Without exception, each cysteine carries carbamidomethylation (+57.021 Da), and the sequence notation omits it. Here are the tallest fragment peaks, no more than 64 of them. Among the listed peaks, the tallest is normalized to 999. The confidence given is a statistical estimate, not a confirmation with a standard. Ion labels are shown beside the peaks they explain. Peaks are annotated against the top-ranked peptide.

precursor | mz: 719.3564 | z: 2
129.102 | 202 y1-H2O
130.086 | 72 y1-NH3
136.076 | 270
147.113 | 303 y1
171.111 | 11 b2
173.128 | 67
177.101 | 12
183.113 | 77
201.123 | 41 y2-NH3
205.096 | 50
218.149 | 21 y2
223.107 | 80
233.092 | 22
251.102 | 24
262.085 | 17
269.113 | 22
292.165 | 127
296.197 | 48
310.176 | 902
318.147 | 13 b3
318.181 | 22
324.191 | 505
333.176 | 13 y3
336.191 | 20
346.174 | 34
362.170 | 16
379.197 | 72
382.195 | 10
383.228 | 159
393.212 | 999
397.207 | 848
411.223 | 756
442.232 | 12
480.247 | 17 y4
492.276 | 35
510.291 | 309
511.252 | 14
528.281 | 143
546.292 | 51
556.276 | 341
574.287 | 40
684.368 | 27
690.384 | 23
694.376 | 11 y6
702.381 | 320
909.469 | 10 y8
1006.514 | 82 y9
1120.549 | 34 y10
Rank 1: VAM(ox)NPTNTIFDAK
Conf.: 0.90
Modified residues: oxidation on M3; Calculated monoisotopic mass: 1436.6970 Da; Error: +0.9 ppm; Matched intensity: 11%; Backbone bonds with an ion: 9 of 12; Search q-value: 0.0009; Source protein: Heat shock-related 70 kDa protein 2 (HSPA2, P54652); Location: 60-72; Organism: Homo sapiens; Precursor neutral mass: 1436.698 Da

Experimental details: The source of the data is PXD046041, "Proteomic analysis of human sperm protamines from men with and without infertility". Organism(s): Homo sapiens. Conditions of this sample: material: sperm; extract: acid-extracted protamines, gel bands of protamine 1 and 2. Proteins were cut into peptides with trypsin. Instrument used: Orbitrap Fusion Lumos.